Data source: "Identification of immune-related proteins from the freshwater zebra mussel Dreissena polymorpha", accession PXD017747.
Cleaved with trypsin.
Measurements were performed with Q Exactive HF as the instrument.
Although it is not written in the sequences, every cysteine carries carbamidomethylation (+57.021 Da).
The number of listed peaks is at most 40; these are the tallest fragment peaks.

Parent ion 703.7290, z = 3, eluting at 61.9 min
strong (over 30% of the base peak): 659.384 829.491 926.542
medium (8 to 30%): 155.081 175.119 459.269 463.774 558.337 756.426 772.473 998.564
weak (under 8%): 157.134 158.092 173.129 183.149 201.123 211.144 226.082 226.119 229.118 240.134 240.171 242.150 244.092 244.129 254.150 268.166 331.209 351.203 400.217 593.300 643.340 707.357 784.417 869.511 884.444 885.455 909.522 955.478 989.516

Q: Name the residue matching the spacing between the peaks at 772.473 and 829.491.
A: Here the gap is 57.018, a match for glycine (G) with its residue mass of 57.021.

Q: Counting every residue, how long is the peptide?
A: Residues: 20.

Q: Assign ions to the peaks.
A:
- y1, 175.12
- y3, 331.21
- y4, 459.27
- y5, 558.34
- y6, 659.38
- y7, 772.47
- y8, 829.49
- y9, 926.54
- y9++, 463.77
- b4, 400.22
- b6, 643.34
- b7, 756.43
- b8, 869.51
- y1-NH3, 158.09
- y9-NH3, 909.52
- b3-H2O, 254.15
- int(PG), 155.08
- int(SL-CO), 173.13
- int(SL), 201.12
- int(EN-H2O), 226.08
- int(APG), 226.12
- int(DL), 229.12
- int(LQ), 242.15
- int(EN), 244.09
- int(KD), 244.13
- int(PGL), 268.17

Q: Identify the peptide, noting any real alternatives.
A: ASLQKDLIENAPGLTVQGVR, 99%

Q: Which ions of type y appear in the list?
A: y1, y3, y4, y5, y6, y7, y8 and y9.

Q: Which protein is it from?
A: Band 7 domain-containing protein (DPMN_035263, A0A9D4M980), residues 167 to 186.

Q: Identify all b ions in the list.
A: b4, b6, b7 and b8.